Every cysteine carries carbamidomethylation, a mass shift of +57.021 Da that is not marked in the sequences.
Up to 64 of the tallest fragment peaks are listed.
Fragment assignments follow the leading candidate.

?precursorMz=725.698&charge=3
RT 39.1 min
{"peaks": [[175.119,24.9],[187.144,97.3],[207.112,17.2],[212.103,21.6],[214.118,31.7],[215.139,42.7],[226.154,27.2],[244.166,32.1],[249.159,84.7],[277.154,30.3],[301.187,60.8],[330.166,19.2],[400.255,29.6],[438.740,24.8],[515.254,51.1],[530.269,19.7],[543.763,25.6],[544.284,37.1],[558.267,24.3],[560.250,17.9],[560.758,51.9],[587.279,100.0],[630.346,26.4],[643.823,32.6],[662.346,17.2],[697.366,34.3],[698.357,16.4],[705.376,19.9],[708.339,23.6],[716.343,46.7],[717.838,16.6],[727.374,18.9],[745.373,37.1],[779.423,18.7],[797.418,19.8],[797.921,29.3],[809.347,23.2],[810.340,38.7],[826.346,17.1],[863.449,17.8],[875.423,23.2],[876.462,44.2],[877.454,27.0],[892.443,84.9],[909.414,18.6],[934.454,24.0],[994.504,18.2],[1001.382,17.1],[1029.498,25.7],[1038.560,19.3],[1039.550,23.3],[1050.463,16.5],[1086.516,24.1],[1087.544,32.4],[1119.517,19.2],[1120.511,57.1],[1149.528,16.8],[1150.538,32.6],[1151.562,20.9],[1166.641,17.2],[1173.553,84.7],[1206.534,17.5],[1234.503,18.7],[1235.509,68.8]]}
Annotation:
175.119 y_1
779.423 y_7
876.462 y_8
438.740 y_8²⁺
1087.544 y_11
544.284 y_11²⁺
934.454 b_11
Plausible peptides:
- LPPGGGPPGM[Oxidation]GPGPGGPPQQGPPR - 0.60
Another precursor seems to contribute: YLSGHFDTEVGPK/2 at m/z 725.36, with y_2 244.166, b_2 277.154, y_3 301.187, y_4 400.255, b_5 558.267, y_6 630.346, y_7 745.373, y_8 892.443, y_9 1029.498, y_10 1086.516, y_11 1173.553, b_11 1206.534

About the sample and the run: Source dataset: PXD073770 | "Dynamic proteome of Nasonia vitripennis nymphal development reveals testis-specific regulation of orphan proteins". Species sampled: Nasonia vitripennis. Proteolysis: trypsin. Which instrument? Q Exactive HF.